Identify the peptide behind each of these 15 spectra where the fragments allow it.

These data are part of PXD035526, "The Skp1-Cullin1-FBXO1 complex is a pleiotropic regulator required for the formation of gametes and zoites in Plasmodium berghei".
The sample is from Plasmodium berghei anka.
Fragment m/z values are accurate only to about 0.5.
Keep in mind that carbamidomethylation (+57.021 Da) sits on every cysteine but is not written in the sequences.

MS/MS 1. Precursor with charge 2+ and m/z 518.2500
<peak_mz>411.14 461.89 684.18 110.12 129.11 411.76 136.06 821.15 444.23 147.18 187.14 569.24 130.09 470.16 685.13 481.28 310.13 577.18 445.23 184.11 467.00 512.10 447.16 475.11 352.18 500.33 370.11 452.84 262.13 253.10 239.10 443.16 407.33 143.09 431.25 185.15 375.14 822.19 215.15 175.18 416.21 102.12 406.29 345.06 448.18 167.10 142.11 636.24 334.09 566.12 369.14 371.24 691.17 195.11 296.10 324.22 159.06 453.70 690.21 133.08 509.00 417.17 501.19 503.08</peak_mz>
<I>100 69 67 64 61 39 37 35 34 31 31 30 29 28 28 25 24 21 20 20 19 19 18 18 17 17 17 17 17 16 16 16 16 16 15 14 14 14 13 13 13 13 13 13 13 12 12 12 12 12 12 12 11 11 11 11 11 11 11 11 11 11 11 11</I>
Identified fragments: 147.18 -> y1; 310.13 -> y2; 470.16 -> y3; 569.24 -> y4; 684.18 -> y5; 821.15 -> y6; 411.14 -> y6²⁺; 461.89 -> y7²⁺; 215.15 -> b2; 352.18 -> b3; 467.00 -> b4; 566.12 -> b5; 129.11 -> y1-H2O; 334.09 -> b3-H2O; 187.14 -> a2; 324.22 -> a3; 110.12 -> immonium H; 136.06 -> immonium Y; 685.13 -> y5 isotope; 822.19 -> y6 isotope
Peptide call: LTHDVCYK, very high, 99%
Theoretical neutral mass: 1034.4855 Da
Precursor mass error: -0.1 ppm
Explained intensity: 50%
Neutral mass: 1034.485 Da

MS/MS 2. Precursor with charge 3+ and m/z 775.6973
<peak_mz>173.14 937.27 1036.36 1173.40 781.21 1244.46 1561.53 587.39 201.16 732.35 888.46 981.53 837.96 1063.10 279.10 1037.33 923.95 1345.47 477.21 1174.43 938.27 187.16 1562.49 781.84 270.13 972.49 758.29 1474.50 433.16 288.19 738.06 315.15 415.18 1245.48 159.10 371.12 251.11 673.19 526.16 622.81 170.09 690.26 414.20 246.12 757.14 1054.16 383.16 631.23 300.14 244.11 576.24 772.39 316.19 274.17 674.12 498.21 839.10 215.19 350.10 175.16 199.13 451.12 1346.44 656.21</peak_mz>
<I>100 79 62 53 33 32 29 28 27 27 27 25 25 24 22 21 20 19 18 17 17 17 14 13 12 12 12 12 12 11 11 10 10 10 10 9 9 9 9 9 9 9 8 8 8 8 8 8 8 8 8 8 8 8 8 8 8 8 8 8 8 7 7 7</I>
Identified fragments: 175.16 -> y1; 477.21 -> y4; 576.24 -> y5; 690.26 -> y6; 937.27 -> y8; 1036.36 -> y9; 1173.40 -> y10; 587.39 -> y10²⁺; 1244.46 -> y11; 622.81 -> y11²⁺; 1345.47 -> y12; 1474.50 -> y13; 738.06 -> y13²⁺; 1561.53 -> y14; 781.21 -> y14²⁺; 837.96 -> y15²⁺; 888.46 -> y16²⁺; 923.95 -> y17²⁺; 981.53 -> y18²⁺; 1063.10 -> y19²⁺; 244.11 -> y2-H2O; 772.39 -> y14-H2O²⁺; 972.49 -> y18-H2O²⁺; 173.14 -> a2; 451.12 -> a4; 673.19 -> y12²⁺ or y6-NH3; 938.27 -> y8 isotope; 1037.33 -> y9 isotope; 1174.43 -> y10 isotope; 1245.48 -> y11 isotope; 1346.44 -> y12 isotope; 1562.49 -> y14 isotope
Peptide call: SLYDATISETAHVCSNVSQSR, very high, 99%
Theoretical neutral mass: 2324.0703 Da
Precursor mass error: -0.1 ppm
Explained intensity: 69%
Neutral mass: 2324.070 Da

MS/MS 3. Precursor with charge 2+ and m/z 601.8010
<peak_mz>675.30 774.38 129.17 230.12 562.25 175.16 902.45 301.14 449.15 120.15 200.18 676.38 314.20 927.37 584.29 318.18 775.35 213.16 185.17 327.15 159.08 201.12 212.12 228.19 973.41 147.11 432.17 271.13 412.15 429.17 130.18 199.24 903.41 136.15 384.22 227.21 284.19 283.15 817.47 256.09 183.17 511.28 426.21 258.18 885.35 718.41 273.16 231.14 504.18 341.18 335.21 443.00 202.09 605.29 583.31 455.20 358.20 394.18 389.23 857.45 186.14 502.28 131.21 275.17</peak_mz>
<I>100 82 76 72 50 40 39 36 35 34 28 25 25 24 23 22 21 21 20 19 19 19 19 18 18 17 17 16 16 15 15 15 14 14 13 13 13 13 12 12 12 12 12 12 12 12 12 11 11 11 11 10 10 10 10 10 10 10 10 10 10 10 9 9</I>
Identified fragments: 175.16 -> y1; 335.21 -> y2; 449.15 -> y3; 562.25 -> y4; 675.30 -> y5; 774.38 -> y6; 902.45 -> y7; 973.41 -> y8; 230.12 -> b2; 301.14 -> b3; 429.17 -> b4; 432.17 -> y3-NH3; 212.12 -> b2-H2O; 283.15 -> b3-H2O; 412.15 -> b4-NH3; 273.16 -> a3; 676.38 -> y5 isotope; 775.35 -> y6 isotope; 903.41 -> y7 isotope
Peptide call: DNAQVLINCR, very high, 99%
Theoretical neutral mass: 1201.5874 Da
Precursor mass error: +0.1 ppm
Explained intensity: 47%
Neutral mass: 1201.587 Da

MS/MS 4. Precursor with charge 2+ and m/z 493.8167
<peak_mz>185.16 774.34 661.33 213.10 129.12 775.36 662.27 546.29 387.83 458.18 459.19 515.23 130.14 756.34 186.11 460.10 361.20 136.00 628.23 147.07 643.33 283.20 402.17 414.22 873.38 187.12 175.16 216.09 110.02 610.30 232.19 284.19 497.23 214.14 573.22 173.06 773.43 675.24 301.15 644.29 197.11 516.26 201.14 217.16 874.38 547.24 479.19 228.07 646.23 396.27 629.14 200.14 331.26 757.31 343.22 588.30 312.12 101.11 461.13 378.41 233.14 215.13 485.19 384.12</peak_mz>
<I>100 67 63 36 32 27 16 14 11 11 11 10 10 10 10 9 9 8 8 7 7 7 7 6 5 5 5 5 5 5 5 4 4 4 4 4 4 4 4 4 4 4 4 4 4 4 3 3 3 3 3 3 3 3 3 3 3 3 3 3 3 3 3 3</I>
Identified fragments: 147.07 -> y1; 361.20 -> y3; 546.29 -> y5; 661.33 -> y6; 774.34 -> y7; 387.83 -> y7²⁺; 213.10 -> b2; 129.12 -> y1-H2O; 343.22 -> y3-H2O; 643.33 -> y6-H2O; 756.34 -> y7-H2O; 185.16 -> a2; 547.24 -> y5 isotope; 662.27 -> y6 isotope; 775.36 -> y7 isotope
Peptide call: LVIN(+0.98)GKTLK, very high, 99%
Theoretical neutral mass: 985.6172 Da
Precursor mass error: +1.7 ppm
Explained intensity: 63%
Neutral mass: 985.619 Da

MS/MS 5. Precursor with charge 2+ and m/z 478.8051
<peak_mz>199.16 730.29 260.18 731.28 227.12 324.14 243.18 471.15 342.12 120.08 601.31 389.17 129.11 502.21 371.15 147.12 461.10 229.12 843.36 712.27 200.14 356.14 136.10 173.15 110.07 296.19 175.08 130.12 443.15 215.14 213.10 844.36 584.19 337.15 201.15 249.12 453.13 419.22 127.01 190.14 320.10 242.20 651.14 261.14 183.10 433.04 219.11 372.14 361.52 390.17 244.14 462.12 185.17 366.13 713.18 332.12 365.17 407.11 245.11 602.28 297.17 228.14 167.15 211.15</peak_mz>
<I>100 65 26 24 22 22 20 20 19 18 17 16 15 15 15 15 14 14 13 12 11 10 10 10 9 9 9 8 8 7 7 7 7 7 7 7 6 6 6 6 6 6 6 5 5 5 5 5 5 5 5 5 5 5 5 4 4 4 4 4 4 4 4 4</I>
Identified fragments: 147.12 -> y1; 260.18 -> y2; 389.17 -> y3; 502.21 -> y4; 601.31 -> y5; 730.29 -> y6; 843.36 -> y7; 227.12 -> b2; 356.14 -> b3; 129.11 -> y1-H2O; 242.20 -> y2-H2O; 371.15 -> y3-H2O; 199.16 -> a2; 390.17 -> y3 isotope; 602.28 -> y5 isotope; 731.28 -> y6 isotope; 844.36 -> y7 isotope
Peptide call: LIEVLQ(+0.98)LK, very high, 99%
Theoretical neutral mass: 955.5954 Da
Precursor mass error: +0.3 ppm
Explained intensity: 50%
Neutral mass: 955.596 Da

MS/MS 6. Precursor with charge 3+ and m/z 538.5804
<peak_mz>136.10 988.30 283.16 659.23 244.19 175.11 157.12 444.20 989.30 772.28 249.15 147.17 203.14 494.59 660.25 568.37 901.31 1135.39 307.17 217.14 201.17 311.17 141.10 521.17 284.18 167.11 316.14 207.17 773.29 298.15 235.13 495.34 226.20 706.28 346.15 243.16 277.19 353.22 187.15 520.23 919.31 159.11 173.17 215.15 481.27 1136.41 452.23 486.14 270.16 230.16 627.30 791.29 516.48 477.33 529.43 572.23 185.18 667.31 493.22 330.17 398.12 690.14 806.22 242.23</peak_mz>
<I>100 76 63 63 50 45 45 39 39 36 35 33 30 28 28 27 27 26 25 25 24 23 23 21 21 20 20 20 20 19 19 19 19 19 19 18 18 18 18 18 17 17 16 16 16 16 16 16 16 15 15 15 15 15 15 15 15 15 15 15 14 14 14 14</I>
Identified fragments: 147.17 -> y1; 307.17 -> y2; 444.20 -> y3; 572.23 -> y4; 659.23 -> y5; 772.28 -> y6; 901.31 -> y7; 988.30 -> y8; 494.59 -> y8²⁺; 1135.39 -> y9; 568.37 -> y9²⁺; 706.28 -> y11²⁺; 203.14 -> b2; 316.14 -> b3; 298.15 -> b3-H2O; 175.11 -> a2; 330.17 -> y5²⁺ or y8³⁺; 136.10 -> immonium Y; 660.25 -> y5 isotope; 773.29 -> y6 isotope; 989.30 -> y8 isotope; 1136.41 -> y9 isotope
Peptide call: SDIYFSEISQHCK, very high, 99%
Theoretical neutral mass: 1612.7192 Da
Precursor mass error: +0.1 ppm
Explained intensity: 46%
Neutral mass: 1612.719 Da

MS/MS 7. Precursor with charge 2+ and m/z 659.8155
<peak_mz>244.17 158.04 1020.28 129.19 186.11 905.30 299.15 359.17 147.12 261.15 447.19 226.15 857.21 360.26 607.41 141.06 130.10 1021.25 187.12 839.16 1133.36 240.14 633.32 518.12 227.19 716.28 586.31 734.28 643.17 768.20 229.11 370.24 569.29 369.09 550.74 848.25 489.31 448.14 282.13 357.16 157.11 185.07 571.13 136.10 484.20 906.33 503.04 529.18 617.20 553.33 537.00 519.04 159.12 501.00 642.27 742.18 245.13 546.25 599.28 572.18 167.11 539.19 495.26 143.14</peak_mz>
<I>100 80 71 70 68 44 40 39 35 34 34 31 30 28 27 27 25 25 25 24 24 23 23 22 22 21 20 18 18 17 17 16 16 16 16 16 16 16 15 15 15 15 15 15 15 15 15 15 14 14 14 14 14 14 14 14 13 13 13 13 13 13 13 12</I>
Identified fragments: 147.12 -> y1; 261.15 -> y2; 447.19 -> y4; 633.32 -> y6; 734.28 -> y7; 848.25 -> y8; 905.30 -> y9; 1020.28 -> y10; 186.11 -> b2; 299.15 -> b3; 282.13 -> b3-NH3; 158.04 -> a2; 906.33 -> y9 isotope; 1021.25 -> y10 isotope
Peptide call: NALN(+0.98)GNTDASVNK, very high, 98%
Theoretical neutral mass: 1317.6161 Da
Precursor mass error: +0.3 ppm
Explained intensity: 33%
Neutral mass: 1317.616 Da

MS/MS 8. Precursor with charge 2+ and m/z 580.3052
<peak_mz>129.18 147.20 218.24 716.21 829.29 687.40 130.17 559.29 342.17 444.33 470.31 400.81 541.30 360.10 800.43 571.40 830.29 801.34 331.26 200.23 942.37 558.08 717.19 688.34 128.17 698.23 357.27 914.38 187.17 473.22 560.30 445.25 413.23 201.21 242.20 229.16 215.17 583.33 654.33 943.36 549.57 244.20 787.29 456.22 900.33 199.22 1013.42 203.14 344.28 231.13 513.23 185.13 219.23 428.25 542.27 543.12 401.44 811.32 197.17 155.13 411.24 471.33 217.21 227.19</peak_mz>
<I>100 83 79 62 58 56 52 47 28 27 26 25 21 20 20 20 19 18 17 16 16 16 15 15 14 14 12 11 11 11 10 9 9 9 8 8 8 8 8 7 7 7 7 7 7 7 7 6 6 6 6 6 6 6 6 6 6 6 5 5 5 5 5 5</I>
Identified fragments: 147.20 -> y1; 360.10 -> y3; 473.22 -> y4; 716.21 -> y6; 242.20 -> b2; 357.27 -> b3; 444.33 -> b4; 558.08 -> b5; 687.40 -> b6; 800.43 -> b7; 129.18 -> y1-H2O; 187.17 -> y2-NH3; 342.17 -> y3-H2O; 541.30 -> b5-NH3; 571.40 -> precursor-H2O²⁺; 445.25 -> b4 isotope; 542.27 -> b5-NH3 isotope; 688.34 -> b6 isotope; 717.19 -> y6 isotope
Peptide call: QIN(+0.98)SNELRGK, low, 45%; or Q(+0.98)INSNELRGK, low, 40%; or QINSN(+0.98)ELRGK, very low, 10%
Neutral mass: 1158.596 Da

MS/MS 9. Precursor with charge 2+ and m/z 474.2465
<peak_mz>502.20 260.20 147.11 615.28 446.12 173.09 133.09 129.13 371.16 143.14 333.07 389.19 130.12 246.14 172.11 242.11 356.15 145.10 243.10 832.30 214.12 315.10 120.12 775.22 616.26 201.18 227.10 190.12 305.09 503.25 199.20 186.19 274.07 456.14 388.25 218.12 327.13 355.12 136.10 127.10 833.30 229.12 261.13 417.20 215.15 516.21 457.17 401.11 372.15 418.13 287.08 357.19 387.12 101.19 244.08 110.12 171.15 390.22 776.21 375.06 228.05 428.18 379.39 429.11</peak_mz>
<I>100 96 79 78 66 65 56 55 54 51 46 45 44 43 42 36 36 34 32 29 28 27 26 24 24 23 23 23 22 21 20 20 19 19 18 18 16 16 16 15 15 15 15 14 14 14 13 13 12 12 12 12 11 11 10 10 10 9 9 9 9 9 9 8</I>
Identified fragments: 147.11 -> y1; 260.20 -> y2; 389.19 -> y3; 502.20 -> y4; 615.28 -> y5; 775.22 -> y6; 388.25 -> y6²⁺; 832.30 -> y7; 173.09 -> b2; 333.07 -> b3; 446.12 -> b4; 129.13 -> y1-H2O; 242.11 -> y2-H2O; 315.10 -> b3-H2O; 428.18 -> b4-H2O; 145.10 -> a2; 305.09 -> a3; 390.22 -> y3 isotope; 503.25 -> y4 isotope; 616.26 -> y5 isotope; 776.21 -> y6 isotope; 833.30 -> y7 isotope
Peptide call: N(+0.98)GCIIELK, very high, 99%
Theoretical neutral mass: 946.4794 Da
Precursor mass error: -1.0 ppm
Explained intensity: 51%
Neutral mass: 946.478 Da

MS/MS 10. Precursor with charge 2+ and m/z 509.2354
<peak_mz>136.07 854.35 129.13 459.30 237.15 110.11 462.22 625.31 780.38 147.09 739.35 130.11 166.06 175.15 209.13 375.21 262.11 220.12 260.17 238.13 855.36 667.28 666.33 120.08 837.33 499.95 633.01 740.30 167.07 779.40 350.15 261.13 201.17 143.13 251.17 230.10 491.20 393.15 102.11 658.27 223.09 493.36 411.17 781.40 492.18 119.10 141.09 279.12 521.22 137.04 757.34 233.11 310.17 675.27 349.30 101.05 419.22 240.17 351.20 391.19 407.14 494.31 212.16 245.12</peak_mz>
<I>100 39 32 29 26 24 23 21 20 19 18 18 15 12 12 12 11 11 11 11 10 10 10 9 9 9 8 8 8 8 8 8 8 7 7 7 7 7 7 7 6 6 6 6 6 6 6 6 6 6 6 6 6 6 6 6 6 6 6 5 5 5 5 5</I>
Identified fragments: 175.15 -> y1; 262.11 -> y2; 375.21 -> y3; 462.22 -> y4; 625.31 -> y5; 739.35 -> y6; 854.35 -> y7; 279.12 -> b2; 393.15 -> b3; 245.12 -> y2-NH3; 837.33 -> y7-NH3; 251.17 -> a2; 740.30 -> y6 isotope; 855.36 -> y7 isotope
Peptide call: YN(+0.98)NYSLSR, high, 95%
Theoretical neutral mass: 1016.4563 Da
Precursor mass error: -0.1 ppm
Explained intensity: 25%
Neutral mass: 1016.456 Da

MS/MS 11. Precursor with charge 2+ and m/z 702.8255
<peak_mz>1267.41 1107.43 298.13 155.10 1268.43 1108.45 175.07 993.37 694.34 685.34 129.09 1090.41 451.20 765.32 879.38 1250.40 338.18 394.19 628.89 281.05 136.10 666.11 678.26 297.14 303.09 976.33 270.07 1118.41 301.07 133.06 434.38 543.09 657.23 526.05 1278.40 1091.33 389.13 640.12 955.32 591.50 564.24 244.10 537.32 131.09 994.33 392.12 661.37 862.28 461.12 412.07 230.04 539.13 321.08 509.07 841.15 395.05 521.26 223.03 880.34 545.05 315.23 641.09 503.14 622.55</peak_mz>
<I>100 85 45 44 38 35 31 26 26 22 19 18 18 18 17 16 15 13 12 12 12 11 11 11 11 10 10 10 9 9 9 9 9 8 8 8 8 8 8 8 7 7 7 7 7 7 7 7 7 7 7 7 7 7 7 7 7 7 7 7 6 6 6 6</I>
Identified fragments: 175.07 -> y1; 338.18 -> y2; 451.20 -> y3; 564.24 -> y4; 678.26 -> y5; 765.32 -> y6; 879.38 -> y7; 993.37 -> y8; 1107.43 -> y9; 1267.41 -> y10; 298.13 -> b2; 412.07 -> b3; 526.05 -> b4; 640.12 -> b5; 841.15 -> b7; 321.08 -> y2-NH3; 661.37 -> y5-NH3; 862.28 -> y7-NH3; 976.33 -> y8-NH3; 1090.41 -> y9-NH3; 1250.40 -> y10-NH3; 394.19 -> b3-H2O; 509.07 -> b4-NH3; 270.07 -> a2; 136.10 -> immonium Y; 880.34 -> y7 isotope; 994.33 -> y8 isotope; 1091.33 -> y9-NH3 isotope; 1108.45 -> y9 isotope; 1268.43 -> y10 isotope
Peptide call: HCNNNSNILYR, very high, 99%
Theoretical neutral mass: 1403.6364 Da
Precursor mass error: +0.0 ppm
Explained intensity: 63%
Neutral mass: 1403.636 Da

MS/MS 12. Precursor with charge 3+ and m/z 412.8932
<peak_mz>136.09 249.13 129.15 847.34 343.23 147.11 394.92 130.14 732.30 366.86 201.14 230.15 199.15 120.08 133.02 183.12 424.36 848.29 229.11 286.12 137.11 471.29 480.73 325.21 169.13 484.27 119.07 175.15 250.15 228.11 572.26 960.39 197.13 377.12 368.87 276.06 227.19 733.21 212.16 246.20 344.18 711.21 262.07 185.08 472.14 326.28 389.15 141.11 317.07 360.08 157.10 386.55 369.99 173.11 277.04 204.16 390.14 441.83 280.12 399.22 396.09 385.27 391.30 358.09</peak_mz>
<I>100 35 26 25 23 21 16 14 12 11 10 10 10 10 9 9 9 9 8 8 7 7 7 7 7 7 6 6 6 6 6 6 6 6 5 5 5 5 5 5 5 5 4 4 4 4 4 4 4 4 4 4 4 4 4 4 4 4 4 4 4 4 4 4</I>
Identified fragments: 147.11 -> y1; 246.20 -> y2; 343.23 -> y3; 471.29 -> y4; 572.26 -> y5; 732.30 -> y6; 366.86 -> y6²⁺; 847.34 -> y7; 424.36 -> y7²⁺; 960.39 -> y8; 480.73 -> y8²⁺; 129.15 -> y1-H2O; 228.11 -> y2-H2O; 229.11 -> y2-NH3; 325.21 -> y3-H2O; 249.13 -> a2; 136.09 -> immonium Y; 733.21 -> y6 isotope; 848.29 -> y7 isotope
Peptide call: YILDCTKPVK, very high, 99%
Theoretical neutral mass: 1235.6584 Da
Precursor mass error: -0.5 ppm
Explained intensity: 55%
Neutral mass: 1235.658 Da

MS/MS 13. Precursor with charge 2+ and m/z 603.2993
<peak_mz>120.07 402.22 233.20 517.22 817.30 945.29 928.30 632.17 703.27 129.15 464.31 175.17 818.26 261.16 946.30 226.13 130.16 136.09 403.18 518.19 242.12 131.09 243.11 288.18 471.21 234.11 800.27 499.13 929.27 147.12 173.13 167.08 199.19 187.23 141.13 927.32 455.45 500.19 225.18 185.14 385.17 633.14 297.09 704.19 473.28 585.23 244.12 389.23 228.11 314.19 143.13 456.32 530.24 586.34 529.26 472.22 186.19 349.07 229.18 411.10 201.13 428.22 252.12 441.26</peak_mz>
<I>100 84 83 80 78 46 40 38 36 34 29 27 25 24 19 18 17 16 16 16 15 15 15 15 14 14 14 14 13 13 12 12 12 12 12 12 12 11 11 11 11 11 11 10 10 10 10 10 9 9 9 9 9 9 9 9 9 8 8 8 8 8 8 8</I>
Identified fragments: 175.17 -> y1; 288.18 -> y2; 402.22 -> y3; 517.22 -> y4; 632.17 -> y5; 703.27 -> y6; 817.30 -> y7; 945.29 -> y8; 473.28 -> y8²⁺; 261.16 -> b2; 389.23 -> b3; 385.17 -> y3-NH3; 800.27 -> y7-NH3; 233.20 -> a2; 403.18 -> y3 isotope; 518.19 -> y4 isotope; 633.14 -> y5 isotope; 704.19 -> y6 isotope; 818.26 -> y7 isotope; 946.30 -> y8 isotope
Peptide call: FLQNADN(+0.98)NIR, high, 85%; or FLQNADNN(+0.98)IR, very low, 15%
Theoretical neutral mass: 1204.5837 Da
Precursor mass error: +0.3 ppm
Explained intensity: 50%
Neutral mass: 1204.584 Da

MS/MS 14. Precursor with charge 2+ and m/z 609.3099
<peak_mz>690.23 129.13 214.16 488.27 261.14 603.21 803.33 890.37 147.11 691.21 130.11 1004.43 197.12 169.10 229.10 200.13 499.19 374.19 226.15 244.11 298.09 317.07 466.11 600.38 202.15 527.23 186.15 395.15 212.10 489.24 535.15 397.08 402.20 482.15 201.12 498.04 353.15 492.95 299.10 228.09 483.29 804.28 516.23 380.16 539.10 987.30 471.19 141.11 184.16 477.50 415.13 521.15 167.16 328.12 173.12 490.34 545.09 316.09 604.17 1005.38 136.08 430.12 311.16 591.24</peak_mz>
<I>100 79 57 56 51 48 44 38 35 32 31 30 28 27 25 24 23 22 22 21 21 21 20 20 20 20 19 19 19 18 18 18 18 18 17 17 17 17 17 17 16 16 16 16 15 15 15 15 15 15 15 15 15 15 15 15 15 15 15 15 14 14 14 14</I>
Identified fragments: 147.11 -> y1; 261.14 -> y2; 374.19 -> y3; 488.27 -> y4; 603.21 -> y5; 690.23 -> y6; 803.33 -> y7; 402.20 -> y7²⁺; 890.37 -> y8; 1004.43 -> y9; 214.16 -> b2; 328.12 -> b3; 415.13 -> b4; 129.13 -> y1-H2O; 244.11 -> y2-NH3; 471.19 -> y4-NH3; 197.12 -> b2-NH3; 311.16 -> b3-NH3; 397.08 -> b4-H2O; 186.15 -> a2; 600.38 -> precursor-H2O²⁺; 489.24 -> y4 isotope; 604.17 -> y5 isotope; 691.21 -> y6 isotope; 804.28 -> y7 isotope; 1005.38 -> y9 isotope
Peptide call: VNNSLSN(+0.98)NINK, moderate, 75%; or VNNSLSNN(+0.98)INK, very low, 25%
Neutral mass: 1216.605 Da

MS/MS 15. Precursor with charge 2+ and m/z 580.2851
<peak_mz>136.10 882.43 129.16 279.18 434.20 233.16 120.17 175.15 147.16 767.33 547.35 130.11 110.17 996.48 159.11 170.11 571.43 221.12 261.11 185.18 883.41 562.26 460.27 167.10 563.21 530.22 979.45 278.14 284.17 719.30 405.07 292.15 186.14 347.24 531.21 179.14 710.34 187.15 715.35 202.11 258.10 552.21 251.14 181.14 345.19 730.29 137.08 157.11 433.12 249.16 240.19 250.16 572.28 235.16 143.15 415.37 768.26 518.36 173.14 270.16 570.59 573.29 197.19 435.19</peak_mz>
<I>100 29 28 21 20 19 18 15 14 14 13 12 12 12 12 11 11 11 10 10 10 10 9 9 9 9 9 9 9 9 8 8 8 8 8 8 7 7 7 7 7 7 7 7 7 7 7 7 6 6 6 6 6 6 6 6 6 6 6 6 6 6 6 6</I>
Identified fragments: 147.16 -> y1; 347.24 -> y3; 434.20 -> y4; 547.35 -> y5; 710.34 -> y6; 767.33 -> y7; 882.43 -> y8; 996.48 -> y9; 278.14 -> b2; 129.16 -> y1-H2O; 979.45 -> y9-NH3; 261.11 -> b2-NH3; 433.12 -> b4-NH3; 571.43 -> precursor-H2O²⁺; 435.19 -> y4 isotope; 768.26 -> y7 isotope; 883.41 -> y8 isotope
Peptide call: YNN(+0.98)GYISSLK, high, 95%
Theoretical neutral mass: 1158.5557 Da
Precursor mass error: -0.0 ppm
Explained intensity: 30%
Neutral mass: 1158.556 Da